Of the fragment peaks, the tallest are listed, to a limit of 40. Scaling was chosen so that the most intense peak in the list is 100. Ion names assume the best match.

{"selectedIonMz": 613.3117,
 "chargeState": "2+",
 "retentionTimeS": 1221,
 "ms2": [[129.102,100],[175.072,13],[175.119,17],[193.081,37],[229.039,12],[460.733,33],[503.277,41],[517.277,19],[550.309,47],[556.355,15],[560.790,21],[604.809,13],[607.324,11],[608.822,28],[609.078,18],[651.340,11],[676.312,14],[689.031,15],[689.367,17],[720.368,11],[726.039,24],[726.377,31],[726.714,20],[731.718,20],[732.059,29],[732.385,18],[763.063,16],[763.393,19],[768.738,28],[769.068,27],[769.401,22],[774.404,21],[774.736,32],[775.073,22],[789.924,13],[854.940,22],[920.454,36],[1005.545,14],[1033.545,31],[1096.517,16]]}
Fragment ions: 193.081 is y2 +SS | 676.312 is y7 | 550.309 is b4 | 920.454 is b8 | 460.733 is b8²⁺ | 1033.545 is b9 +I | 517.277 is b9²⁺ | 560.790 is b10²⁺ +S | 175.072 is y2-H2O | 1005.545 is a9 | 604.809 is parent-NH3²⁺
Suggested sequence: KQVH(+57.02)PDTGISS
Confidence in the match: 0.35
Observed mass: 1224.609 Da

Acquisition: The biological source of the sample is Homo sapiens. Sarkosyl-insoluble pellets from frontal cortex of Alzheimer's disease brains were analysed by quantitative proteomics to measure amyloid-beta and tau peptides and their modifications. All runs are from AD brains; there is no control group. Experimental condition: material: frontal cortex; clinical group: Alzheimer's disease. Digestion: Lys-N. Instrument: Orbitrap Eclipse, HCD.